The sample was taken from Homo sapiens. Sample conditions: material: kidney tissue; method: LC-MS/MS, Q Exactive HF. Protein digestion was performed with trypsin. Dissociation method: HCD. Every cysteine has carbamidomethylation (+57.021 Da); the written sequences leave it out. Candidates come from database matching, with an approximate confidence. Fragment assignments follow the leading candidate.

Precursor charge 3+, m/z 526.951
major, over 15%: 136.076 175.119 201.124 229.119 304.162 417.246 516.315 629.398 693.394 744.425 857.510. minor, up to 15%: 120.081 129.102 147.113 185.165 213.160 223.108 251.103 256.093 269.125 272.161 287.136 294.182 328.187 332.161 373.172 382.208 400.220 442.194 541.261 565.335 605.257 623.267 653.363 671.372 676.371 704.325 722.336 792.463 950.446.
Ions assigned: 175.119 is y1 | 304.162 is y2 | 417.246 is y3 | 516.315 is y4 | 629.398 is y5 | 744.425 is y6 | 857.510 is y7 | 251.103 is b2 | 623.267 is b6 | 722.336 is b7 | 950.446 is b9 | 287.136 is y2-NH3 | 400.220 is y3-NH3 | 332.161 is b3-H2O | 605.257 is b6-H2O | 704.325 is b7-H2O | 223.108 is a2 | 185.165 is internal VI-CO | 201.124 is internal EV-CO | 213.160 is internal VI | 229.119 is internal EV | 328.187 is internal VID | 373.172 is internal VGSE | 136.076 is immonium Y
Proposed peptides:
- YSVGSEVIDLVLER, probability 99%
Modifications: none
Bond coverage: 9 of 13
Precursor neutral mass: 1577.831 Da
Order not fixed by the main ion series: Y1-S2, V3-E6
Apparently also in the isolation window: QIASLTGLVQSALFK, charge 3, m/z 525.98; its peaks: 147.113 is y1 | 294.182 is y2 | 565.335 is y5 | 671.372 is b7 | 693.394 is y6 | 792.463 is y7